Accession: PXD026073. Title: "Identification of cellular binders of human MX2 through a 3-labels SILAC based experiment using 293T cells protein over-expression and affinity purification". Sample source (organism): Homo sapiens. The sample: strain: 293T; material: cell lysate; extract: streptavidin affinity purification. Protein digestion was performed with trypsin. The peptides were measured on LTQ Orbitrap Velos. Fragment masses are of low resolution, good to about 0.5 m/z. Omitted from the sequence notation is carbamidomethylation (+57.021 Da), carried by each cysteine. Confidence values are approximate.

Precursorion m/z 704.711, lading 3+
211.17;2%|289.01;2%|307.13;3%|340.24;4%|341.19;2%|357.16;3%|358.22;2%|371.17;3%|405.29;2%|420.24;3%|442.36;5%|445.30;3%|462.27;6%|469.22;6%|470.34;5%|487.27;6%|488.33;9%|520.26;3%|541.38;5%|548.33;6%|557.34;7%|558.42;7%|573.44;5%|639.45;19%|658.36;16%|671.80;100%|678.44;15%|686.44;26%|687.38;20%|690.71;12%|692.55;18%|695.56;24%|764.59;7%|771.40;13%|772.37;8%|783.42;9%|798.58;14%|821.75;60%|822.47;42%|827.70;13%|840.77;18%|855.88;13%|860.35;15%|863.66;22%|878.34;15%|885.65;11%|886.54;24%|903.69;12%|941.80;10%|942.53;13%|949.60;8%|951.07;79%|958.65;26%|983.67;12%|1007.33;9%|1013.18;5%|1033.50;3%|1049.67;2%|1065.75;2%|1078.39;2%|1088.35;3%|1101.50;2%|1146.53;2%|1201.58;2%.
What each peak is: y2 = 307.13, b3 = 357.16, y3 = 420.24, b5 = 541.38, y4 = 557.34, y16^3+ = 639.45, y5 = 658.36, b12^2+ or y17^3+ = 671.80, y6 = 771.40, y6 isotope = 772.37, b7 = 798.58, y14^2+ = 821.75, y15^2+ = 878.34, b16^2+ = 903.69, y16-18^2+ = 949.60, y16^2+ = 958.65, b17^2+ = 983.67, y17^2+ = 1007.33, y10 = 1201.58
Putative IDs:
  VPCLAEKLTSELITHICK (0.99)
Mods: only the fixed ones; Molecular formula: C92H158N24O28S2; Monoisotopic mass: 2111.1119 Da; Intensity explained: 41%; Bond coverage: 13 of 17; Source protein: Interferon-induced GTP-binding protein Mx1 (MX1, P20591); Protein positions: 320-337; Species: Homo sapiens; Measured neutral mass: 2111.111 Da; Cleavage: one end was not made by the enzyme; Order not shown by the fragments: E6-K7, T9-L12